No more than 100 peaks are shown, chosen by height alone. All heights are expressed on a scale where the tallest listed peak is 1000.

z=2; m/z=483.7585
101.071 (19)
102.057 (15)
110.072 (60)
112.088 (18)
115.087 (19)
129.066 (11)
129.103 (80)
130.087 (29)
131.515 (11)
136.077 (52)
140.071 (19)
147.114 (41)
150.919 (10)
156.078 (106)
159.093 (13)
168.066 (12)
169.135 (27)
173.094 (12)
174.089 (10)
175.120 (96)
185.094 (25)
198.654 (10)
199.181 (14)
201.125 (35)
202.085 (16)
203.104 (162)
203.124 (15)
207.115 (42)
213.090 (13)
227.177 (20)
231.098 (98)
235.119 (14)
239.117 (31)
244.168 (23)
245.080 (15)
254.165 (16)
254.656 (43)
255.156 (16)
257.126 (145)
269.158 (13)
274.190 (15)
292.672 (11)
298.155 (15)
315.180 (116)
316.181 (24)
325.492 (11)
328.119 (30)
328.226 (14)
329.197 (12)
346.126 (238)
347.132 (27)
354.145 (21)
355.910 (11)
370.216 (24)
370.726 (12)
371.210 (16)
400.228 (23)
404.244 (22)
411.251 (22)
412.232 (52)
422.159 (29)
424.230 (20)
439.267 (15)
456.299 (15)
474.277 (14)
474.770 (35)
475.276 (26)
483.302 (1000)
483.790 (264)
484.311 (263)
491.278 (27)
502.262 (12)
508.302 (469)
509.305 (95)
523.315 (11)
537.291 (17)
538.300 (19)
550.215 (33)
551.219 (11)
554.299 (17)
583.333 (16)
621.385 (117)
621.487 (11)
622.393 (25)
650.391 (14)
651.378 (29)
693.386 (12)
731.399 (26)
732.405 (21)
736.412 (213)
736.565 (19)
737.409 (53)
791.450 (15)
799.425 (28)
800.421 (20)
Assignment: TEDIPHVR
Estimated probability: 0.99
Calculated mass: 965.4930 Da | Matched intensity: 36% | Measured neutral mass: 965.502 Da | Order not shown by the fragments: T1-E2
Matched peaks: y1 175.120; y2 274.190; y3 411.251; y4 508.302; y4++ 254.656; y5 621.385; y6 736.412; b2 231.098; b3 346.126; y4-NH3 491.278; y7-H2O++ 424.230; b2-H2O 213.090; b3-H2O 328.119; a2 203.104; internal PH 235.119; internal ED 245.080; E immonium 102.057; H immonium 110.072; R-NH3 immonium 112.088; y4++ M+1 255.156; b3 M+1 347.132; y4 M+1 509.305; y5 M+1 622.393

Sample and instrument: Origin (species): Desulfofundulus sp. TPOSR. The sample: strain: TPOSR (DSM 110707); genome: GCF_011393055.1; material: cells; treatment: methanol (20 mM) as electron donor; time: mid-exponential phase. Proteins were cut into peptides with trypsin. Fragmentation was carried out by HCD, with Orbitrap Exploris 480 as the instrument.